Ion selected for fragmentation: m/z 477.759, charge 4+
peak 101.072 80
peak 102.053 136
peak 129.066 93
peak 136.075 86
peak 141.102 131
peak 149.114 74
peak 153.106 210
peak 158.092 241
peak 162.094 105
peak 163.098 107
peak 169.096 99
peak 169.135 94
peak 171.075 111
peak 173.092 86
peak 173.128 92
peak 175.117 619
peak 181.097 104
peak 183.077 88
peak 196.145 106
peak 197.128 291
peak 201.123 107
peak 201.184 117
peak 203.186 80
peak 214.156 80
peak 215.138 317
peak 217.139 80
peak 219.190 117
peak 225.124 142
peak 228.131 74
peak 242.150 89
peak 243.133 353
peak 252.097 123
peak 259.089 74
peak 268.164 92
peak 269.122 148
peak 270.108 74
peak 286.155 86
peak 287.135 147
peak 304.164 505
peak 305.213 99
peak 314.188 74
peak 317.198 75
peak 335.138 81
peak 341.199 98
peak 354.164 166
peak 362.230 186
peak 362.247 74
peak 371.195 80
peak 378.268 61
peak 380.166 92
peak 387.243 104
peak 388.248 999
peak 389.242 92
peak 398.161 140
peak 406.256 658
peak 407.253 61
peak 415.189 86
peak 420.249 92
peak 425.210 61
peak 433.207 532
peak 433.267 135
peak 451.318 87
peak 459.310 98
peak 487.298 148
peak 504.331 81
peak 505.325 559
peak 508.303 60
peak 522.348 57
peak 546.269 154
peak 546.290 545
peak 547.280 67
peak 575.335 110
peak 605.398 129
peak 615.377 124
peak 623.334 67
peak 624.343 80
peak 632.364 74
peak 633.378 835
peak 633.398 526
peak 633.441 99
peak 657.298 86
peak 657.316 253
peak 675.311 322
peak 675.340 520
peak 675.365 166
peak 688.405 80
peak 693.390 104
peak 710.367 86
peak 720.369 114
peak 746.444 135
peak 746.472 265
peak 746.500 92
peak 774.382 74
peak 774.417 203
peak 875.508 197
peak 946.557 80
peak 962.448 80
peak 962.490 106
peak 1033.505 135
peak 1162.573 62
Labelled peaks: y1 at 175.117, y2 at 304.164, y3 at 433.207, y4 at 546.290, y5 at 675.340, y8 at 962.490, y9 at 1033.505, y10 at 1162.573, b1 at 406.256, b2 at 505.325, b3 at 633.378, b4 at 746.472, b5 at 875.508, b6 at 946.557, y1-NH3 at 158.092, y2-H2O at 286.155, y2-NH3 at 287.135, y3-H2O at 415.189, y5-H2O at 657.316, b3-H2O at 615.377, a1 at 378.268, a3 at 605.398, internal TV-CO at 173.128, internal TV at 201.123, internal QI-CO at 214.156, internal IE-CO at 215.138, internal IE-H2O at 225.124, internal QI at 242.150, internal IE at 243.133, internal QIE at 371.195, imm Q at 101.072, tag ion at 305.213
Rank 1: [+304.2054]-TVQIEASTVEIEER [0.99]
Modified residues: an iTRAQ 8-plex tag on the N-terminus; Share of listed intensity explained: 49%; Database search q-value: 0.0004; Protein: Septin (SEPTIN2, A0ABI7XG04); Taxon: Felis catus

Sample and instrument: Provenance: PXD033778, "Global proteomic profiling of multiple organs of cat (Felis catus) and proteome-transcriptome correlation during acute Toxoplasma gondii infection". The biological source of the sample is Felis catus. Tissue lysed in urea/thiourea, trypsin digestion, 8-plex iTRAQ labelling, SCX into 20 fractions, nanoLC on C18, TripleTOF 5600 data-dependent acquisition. Sample details: time: 7 days post-infection. Enzymatic digestion was performed using trypsin. These spectra were measured on TripleTOF 5600.